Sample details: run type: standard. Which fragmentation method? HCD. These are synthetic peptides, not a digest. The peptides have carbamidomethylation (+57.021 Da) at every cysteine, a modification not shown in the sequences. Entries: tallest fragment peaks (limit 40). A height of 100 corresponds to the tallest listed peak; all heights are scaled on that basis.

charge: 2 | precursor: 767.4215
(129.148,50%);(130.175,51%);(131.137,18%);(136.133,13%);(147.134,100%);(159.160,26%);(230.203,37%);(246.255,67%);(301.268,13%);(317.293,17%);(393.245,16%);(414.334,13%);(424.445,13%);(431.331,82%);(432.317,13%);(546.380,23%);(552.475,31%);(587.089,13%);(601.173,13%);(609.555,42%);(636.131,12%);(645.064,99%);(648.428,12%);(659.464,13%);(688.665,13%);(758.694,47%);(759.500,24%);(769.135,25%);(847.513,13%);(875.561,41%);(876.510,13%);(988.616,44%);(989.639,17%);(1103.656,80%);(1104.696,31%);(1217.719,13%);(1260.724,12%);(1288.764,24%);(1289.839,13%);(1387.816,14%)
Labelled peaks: none
Assignment: SAAYVRNILDNAVK 60%
Observed mass: 1532.828 Da